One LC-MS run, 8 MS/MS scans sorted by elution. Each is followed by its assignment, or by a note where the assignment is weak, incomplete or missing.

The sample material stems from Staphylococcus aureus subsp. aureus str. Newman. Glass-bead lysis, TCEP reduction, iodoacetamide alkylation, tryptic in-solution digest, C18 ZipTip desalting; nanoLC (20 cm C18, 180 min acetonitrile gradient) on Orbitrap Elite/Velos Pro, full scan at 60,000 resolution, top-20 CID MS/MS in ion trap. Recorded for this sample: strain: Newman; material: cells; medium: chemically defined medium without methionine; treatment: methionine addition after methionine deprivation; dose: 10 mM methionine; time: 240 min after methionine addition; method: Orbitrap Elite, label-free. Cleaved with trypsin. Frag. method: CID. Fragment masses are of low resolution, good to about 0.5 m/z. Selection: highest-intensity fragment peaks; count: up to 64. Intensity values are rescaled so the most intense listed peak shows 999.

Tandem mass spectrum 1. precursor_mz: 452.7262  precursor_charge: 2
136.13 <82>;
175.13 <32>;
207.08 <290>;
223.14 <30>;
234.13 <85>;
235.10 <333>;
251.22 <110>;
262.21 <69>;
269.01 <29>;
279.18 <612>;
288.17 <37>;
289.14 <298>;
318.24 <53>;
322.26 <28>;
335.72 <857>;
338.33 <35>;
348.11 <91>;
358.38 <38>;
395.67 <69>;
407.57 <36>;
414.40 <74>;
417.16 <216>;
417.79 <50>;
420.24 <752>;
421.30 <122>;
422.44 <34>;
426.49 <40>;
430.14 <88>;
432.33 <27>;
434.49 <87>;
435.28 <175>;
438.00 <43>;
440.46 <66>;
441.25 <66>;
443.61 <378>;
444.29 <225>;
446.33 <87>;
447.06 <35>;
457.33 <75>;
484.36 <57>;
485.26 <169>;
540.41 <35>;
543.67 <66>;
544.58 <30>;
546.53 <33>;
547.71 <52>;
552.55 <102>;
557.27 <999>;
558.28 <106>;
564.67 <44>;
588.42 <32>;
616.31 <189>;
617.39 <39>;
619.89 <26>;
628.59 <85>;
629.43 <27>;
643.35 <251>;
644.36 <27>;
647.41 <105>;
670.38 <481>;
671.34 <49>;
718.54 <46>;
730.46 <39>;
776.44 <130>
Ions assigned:
175.13 → y1 +R
289.14 → y3 +GG
420.24 → y4 +M
557.27 → y5 +H
279.18 → y5++
670.38 → y6 +L
335.72 → y6++
417.16 → y7++ +Y
235.10 → b2 +AY
348.11 → b3 +L
485.26 → b4 +H
616.31 → b5 +M
730.46 → b7 +GG
207.08 → a2
443.61 → p-H2O++
136.13 → imm. Y
421.30 → y4 isotope
558.28 → y5 isotope
617.39 → b5 isotope
671.34 → y6 isotope
Best hit: AYLHMGGR
Confidence: secure

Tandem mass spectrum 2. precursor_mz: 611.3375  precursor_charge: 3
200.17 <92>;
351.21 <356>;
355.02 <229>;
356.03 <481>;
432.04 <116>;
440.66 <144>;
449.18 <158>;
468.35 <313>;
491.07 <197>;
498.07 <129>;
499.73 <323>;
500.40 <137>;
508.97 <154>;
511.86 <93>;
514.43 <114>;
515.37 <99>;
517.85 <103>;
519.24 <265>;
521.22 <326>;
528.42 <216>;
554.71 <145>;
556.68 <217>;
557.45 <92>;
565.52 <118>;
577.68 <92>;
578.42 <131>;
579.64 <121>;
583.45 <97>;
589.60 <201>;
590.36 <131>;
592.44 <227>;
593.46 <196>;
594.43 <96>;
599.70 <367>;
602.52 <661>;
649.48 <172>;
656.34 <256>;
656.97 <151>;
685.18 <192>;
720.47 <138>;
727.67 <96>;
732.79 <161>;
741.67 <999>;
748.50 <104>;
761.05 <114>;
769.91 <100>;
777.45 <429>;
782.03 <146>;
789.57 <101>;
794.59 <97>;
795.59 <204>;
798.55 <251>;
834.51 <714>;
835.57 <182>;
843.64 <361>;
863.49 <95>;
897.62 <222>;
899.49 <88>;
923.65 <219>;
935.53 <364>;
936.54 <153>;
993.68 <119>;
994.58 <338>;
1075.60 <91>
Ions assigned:
351.21 → y3 +GFK
521.22 → y5 +GI
649.48 → y6 +Q
720.47 → y7 +A
777.45 → y8 +G
834.51 → y9 +G
935.53 → y10 +T
468.35 → y10++
517.85 → y11++ +V
798.55 → b7
897.62 → b8 +V
499.73 → b9++ +T
528.42 → b10++ +G
592.44 → b12++ +GA
656.34 → b13++ +Q
685.18 → b14++ +G
741.67 → b15++ +I
769.91 → b16++ +G
843.64 → b17++ +F
583.45 → b12-H2O++
761.05 → b16-H2O++
835.57 → y9 isotope
936.54 → y10 isotope
Best hit: (+57.02)-TNNKVALVTGGAQGIGFK
Confidence: outside chance
Close rivals: TNNK(+57.02)VALVTGGAQGIGFK, outside chance

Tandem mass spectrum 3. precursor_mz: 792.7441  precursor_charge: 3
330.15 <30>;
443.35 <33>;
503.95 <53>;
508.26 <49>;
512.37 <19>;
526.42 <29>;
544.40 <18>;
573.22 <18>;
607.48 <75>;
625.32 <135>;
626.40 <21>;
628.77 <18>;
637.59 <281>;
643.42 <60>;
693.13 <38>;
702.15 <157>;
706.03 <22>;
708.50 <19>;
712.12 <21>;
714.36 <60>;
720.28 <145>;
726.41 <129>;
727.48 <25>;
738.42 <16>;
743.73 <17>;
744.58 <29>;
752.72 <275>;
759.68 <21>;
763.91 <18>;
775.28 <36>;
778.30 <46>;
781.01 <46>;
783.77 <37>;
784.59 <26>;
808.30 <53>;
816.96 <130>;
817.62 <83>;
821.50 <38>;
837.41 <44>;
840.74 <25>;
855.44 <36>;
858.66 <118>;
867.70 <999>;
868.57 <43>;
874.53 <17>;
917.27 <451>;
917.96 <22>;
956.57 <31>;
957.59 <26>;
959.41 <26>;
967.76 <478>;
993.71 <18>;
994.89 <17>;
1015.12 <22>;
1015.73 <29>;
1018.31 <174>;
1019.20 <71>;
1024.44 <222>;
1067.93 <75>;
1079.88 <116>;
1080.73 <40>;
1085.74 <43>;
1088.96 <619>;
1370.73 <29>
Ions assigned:
821.50 → y9
503.95 → y10++ +K(+57.02)
637.59 → y13++ +PGI
702.15 → y14++ +E
752.72 → y15++ +T
816.96 → y16++ +E
867.70 → y17++ +T
917.27 → y18++ +V
967.76 → y19++ +T
1024.44 → y20++ +L
1088.96 → y21++ +E
330.15 → b3 +TVE
443.35 → b4 +L
643.42 → b6 +TV
744.58 → b7 +T
1370.73 → b13
858.66 → y17-H2O++
720.28 → y21-H2O+++
625.32 → b6-H2O
956.57 → b9-H2O
726.41 → b7-H2O or y21+++
1079.88 → y21-H2O++ or y21-NH3++
626.40 → b6-H2O isotope
Best hit: TVELTVTETEPGIK(+57.02)GDTATGATK
Confidence: uncertain
Close rivals: TVELTVTETEPGIKGD(+57.02)TATGATK, outside chance

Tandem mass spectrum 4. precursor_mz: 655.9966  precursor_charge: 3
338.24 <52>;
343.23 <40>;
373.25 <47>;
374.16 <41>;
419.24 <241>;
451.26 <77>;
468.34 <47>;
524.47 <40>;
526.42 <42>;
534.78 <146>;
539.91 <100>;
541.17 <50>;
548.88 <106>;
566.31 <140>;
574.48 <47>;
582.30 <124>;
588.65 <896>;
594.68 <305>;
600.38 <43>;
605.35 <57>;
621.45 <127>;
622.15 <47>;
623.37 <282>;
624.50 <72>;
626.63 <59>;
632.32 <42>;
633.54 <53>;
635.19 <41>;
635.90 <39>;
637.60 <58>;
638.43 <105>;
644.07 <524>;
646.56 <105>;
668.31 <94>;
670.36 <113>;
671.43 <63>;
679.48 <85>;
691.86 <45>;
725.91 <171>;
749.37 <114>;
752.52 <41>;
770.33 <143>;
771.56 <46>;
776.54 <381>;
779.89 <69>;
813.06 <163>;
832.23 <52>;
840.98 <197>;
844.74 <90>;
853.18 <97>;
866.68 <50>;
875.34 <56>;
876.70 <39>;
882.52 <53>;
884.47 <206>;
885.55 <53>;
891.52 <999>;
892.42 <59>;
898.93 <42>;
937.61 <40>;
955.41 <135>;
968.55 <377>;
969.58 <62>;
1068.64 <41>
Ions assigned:
451.26 → y3 +YLR
566.31 → y4 +D
679.48 → y5 +I
582.30 → y9++
668.31 → y11++ +GD
725.91 → y12++ +D
776.54 → y13++ +T
840.98 → y14++ +E
891.52 → y15++ +T
594.68 → y15+++
644.07 → b12++
670.36 → b7-H2O
749.37 → b14-H2O++
671.43 → b7-H2O isotope
Best hit: ALTETDGDIDK(+57.02)AIDYLR
Confidence: uncertain
Close rivals: ALTETDGDIDKAID(+57.02)YLR, outside chance

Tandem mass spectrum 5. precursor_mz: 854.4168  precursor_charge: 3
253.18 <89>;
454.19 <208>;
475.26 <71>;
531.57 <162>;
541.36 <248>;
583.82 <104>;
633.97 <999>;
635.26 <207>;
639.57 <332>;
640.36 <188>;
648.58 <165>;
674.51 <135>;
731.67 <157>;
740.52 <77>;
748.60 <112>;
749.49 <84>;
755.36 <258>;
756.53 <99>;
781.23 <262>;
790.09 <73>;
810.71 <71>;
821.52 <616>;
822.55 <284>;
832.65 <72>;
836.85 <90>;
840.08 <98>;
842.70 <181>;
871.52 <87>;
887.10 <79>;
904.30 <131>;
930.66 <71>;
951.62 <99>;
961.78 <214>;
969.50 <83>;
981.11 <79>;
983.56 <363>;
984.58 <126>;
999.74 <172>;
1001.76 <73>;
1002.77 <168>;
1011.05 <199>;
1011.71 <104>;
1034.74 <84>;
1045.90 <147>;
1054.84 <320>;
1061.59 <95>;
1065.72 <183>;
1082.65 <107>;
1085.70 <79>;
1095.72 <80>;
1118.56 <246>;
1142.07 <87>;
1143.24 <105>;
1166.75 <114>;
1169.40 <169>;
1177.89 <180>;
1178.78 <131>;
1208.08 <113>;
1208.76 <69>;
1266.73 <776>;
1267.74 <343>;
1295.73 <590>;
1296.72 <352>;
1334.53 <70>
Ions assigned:
454.19 → y3 +C(+57.02)FK
541.36 → y4 +S
640.36 → y5 +V
755.36 → y6 +D
983.56 → y8 +EV
1082.65 → y9 +V
1266.73 → y11 +PS
633.97 → y11++
674.51 → b5
821.52 → b6 +F
1065.72 → b8 +PF
1166.75 → b9 +T
583.82 → b9++
1295.73 → b10 +E
648.58 → b10++
790.09 → b13++ +PSV
904.30 → b15++ +EV
961.78 → b16++ +D
1011.05 → b17++ +V
1054.84 → b18++ +S
1208.08 → b20++ +C(+57.02)F
639.57 → b10-H2O++
731.67 → b12-H2O++
781.23 → b13-H2O++
756.53 → y6 isotope
984.58 → y8 isotope
1267.74 → y11 isotope
1296.72 → b10 isotope
Best hit: (+57.02)-LRPSYFPFTEPSVEVDVSC(+57.02)FK
Confidence: uncertain

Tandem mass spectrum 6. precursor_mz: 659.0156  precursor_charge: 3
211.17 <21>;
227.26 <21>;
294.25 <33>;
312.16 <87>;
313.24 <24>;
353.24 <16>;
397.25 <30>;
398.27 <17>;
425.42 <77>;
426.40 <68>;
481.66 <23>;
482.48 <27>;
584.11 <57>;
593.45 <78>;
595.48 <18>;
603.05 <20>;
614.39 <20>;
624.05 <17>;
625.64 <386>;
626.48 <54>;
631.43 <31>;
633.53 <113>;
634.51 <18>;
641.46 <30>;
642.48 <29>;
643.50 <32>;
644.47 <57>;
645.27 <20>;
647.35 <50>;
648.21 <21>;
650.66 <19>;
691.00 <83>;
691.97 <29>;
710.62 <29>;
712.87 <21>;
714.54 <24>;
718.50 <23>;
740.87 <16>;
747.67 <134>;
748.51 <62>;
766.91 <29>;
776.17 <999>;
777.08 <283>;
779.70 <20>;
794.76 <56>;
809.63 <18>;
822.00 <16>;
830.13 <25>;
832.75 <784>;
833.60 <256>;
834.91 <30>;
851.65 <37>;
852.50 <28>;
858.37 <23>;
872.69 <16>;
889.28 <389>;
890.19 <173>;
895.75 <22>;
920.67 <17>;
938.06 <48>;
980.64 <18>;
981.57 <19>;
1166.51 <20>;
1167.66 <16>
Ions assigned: -
Best hit: unknown

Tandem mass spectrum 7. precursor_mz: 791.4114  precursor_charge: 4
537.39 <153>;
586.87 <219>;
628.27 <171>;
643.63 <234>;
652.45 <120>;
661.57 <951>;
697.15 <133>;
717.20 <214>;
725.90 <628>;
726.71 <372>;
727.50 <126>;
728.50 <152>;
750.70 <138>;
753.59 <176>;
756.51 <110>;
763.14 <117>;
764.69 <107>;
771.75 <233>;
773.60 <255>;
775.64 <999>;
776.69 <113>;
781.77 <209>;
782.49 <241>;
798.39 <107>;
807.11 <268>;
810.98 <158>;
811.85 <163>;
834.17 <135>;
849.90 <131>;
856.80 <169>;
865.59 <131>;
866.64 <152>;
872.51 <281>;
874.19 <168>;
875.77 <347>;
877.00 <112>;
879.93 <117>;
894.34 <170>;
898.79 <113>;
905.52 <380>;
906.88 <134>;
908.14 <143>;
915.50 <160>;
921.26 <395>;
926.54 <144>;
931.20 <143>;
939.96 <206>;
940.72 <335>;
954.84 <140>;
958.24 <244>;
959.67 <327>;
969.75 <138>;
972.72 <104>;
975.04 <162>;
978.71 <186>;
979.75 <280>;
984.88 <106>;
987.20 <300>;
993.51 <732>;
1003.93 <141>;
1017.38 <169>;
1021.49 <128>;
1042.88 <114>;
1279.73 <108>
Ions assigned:
652.45 → y6
661.57 → y13++
725.90 → y14++ +E
775.64 → y15++ +V
810.98 → y16++ +A
875.77 → y17++ +E
939.96 → y18++ +E
905.52 → y25+++
959.67 → y26+++ +Y
993.51 → y27+++ +T
807.11 → b14++
921.26 → b16++ +VE
984.88 → b18++ +GA
866.64 → y8 or y17-H2O++
Best hit: IATYVDYKDTIEEAVEGADIVTLHVPATK picked at isotope +1
Confidence: secure

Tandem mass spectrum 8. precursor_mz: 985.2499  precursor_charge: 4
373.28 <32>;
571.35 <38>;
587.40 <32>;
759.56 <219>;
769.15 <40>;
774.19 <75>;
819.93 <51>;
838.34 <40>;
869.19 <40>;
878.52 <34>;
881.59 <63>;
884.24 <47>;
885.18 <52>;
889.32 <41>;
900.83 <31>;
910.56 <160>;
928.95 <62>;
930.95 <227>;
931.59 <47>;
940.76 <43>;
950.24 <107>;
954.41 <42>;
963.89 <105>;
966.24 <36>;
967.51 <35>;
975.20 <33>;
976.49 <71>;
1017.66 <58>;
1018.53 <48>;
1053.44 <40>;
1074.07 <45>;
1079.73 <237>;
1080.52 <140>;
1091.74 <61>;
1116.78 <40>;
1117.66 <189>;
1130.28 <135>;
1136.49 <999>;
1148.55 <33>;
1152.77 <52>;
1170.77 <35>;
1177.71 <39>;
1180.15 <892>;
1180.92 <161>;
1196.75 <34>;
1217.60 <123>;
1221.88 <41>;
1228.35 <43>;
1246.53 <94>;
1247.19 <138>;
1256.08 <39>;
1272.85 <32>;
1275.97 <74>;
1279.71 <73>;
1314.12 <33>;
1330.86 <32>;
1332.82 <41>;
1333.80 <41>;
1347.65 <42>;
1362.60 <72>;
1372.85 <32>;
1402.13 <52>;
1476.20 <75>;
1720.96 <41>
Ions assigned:
910.56 → y17++
1221.88 → y23++
1402.13 → y26++ +IFT
1136.49 → y32+++
1180.15 → y33+++ +M
1347.65 → y12-NH3
1130.28 → y32-H2O+++
571.35 → b6-H2O
373.28 → a4
1079.73 → b21-H2O++ or y30+++
1117.66 → b11-H2O or y31+++
1217.60 → b35+++ or y34+++
1246.53 → y11-NH3 or y35+++
Best hit: LSSIMGLNATFIFTHDSIAVGEDGPTHEPIEQ(+0.98)LAGLR
Confidence: uncertain
Close rivals: LSSIMGLNATFIFTHDSIAVGEDGPTHEPIEQLAGLR picked at isotope +1, uncertain